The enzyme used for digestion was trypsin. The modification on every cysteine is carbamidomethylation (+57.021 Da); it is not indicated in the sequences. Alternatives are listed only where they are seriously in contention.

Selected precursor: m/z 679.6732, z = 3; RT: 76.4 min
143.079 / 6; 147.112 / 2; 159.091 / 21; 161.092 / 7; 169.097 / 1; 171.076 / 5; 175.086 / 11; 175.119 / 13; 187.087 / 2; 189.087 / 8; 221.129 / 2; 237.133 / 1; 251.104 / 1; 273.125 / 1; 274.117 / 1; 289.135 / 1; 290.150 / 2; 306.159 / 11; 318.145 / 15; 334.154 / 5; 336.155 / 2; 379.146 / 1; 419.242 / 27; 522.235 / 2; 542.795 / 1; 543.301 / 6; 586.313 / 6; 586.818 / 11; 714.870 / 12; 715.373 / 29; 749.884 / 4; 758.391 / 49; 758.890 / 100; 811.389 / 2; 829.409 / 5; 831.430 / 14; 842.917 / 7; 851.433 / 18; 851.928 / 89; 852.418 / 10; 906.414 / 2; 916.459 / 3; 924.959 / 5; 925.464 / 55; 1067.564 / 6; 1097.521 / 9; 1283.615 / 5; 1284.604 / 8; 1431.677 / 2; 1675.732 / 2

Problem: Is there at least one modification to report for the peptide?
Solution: Nope.

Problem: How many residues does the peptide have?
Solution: 17 residues in total.

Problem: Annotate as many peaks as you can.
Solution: {"159.091": "immonium W", "161.092": "a2", "171.076": "b2-H2O", "175.119": "y1", "189.087": "b2", "289.135": "y2-NH3", "306.159": "y2", "318.145": "b3-H2O", "336.155": "b3", "419.242": "y3", "522.235": "b4", "542.795": "y9²⁺", "586.313": "y10²⁺", "714.870": "y12²⁺", "749.884": "y13-NH3²⁺", "758.391": "y13²⁺", "831.430": "y7", "842.917": "y14-NH3²⁺", "851.433": "y14²⁺", "916.459": "y15-NH3²⁺", "924.959": "y15²⁺", "1067.564": "y9-NH3"}

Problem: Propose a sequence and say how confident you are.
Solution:
1. STFWSAWSPRPSLDLMR (99%)

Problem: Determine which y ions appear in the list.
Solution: y1, y2, y3, y7, y9, y10, y12, y13, y14 and y15.